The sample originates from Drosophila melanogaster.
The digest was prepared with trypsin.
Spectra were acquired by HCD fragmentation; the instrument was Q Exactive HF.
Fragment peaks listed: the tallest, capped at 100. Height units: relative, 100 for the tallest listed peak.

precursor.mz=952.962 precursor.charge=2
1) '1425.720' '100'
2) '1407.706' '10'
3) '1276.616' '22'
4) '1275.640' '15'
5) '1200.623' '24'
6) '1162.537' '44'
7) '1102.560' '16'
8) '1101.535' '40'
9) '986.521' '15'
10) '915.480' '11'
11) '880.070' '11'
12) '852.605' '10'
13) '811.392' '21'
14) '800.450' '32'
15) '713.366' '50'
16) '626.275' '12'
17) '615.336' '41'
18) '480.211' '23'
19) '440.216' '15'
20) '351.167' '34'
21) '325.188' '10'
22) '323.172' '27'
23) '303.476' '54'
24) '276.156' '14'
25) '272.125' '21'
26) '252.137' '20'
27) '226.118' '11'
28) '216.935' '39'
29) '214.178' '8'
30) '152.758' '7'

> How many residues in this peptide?
Residue count: 18.

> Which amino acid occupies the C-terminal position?
Lysine, i.e. K.

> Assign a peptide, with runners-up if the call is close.
(pyro)-QPAAEPQVDADGKPIEEK
Probability correct: 99%

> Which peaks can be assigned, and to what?
226.118 internal PQ
252.137 a3
272.125 internal AAE
276.156 y2
323.172 a4
325.188 internal PQV
351.167 b4
440.216 internal PQVD
480.211 b5
615.336 y5
626.275 internal PQVDAD
713.366 y13++
800.450 y7
915.480 y8
986.521 y9
1101.535 y10
1200.623 y11
1407.706 y13-H2O
1425.720 y13

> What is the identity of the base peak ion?
m/z 1425.720 = y13; the last 13 residues (PQVDADGKPIEEK), charge 1+.

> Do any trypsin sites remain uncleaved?
There are none.

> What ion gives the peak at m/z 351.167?
At m/z 351.167 the ion is b4, which denotes the first 4 residues (QPAA), charge 1+.